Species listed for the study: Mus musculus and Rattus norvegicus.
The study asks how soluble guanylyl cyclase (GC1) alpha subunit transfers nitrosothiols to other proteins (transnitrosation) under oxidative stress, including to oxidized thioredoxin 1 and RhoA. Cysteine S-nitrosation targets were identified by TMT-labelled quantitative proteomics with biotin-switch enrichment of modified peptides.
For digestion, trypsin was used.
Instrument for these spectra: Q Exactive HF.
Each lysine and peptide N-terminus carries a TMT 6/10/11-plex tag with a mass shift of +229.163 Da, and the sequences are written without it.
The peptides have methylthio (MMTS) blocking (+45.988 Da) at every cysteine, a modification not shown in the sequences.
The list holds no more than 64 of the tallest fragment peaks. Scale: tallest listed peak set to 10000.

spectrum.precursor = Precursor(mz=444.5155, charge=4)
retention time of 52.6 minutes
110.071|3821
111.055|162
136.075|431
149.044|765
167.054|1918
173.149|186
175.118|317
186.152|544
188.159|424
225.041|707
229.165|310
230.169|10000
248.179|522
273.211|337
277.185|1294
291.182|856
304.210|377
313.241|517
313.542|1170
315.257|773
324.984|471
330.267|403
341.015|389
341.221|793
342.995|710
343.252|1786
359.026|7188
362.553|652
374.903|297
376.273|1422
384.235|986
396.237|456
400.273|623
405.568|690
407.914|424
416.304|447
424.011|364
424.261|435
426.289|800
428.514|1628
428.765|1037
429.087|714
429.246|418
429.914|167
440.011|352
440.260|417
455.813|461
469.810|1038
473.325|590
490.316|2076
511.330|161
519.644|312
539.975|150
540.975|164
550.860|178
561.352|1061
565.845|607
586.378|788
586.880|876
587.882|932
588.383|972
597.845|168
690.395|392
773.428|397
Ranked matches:
1) LTHKM[Oxidation]EANK, probability 0.99
Modifications: oxidation on M5
Calculated monoisotopic mass: 1774.0380 Da
Error: -2.9 ppm
Explained intensity: 53%
Bond coverage: 7 of 8
Fragment matches: imm(H) (110.071); whole tag (230.169); b3 2+ (291.182); b4 3+ (313.542); a1 (315.257); b1 (343.252); b5 3+ (362.553); y1 (376.273); b6 3+ (405.568); a2 (416.304); b2-H2O (426.289); parent-CH4SO 4+ (428.514); parent-CH4SO 4+ isotope (428.765); b7 3+ (429.246); parent-H2O 4+ (440.011); parent-NH3 4+ (440.260); b4 2+ (469.810); y2 (490.316); y3 (561.352); y6-CH4SO 2+ (565.845); y6 2+ (597.845); y4 (690.395); y5-CH4SO (773.428)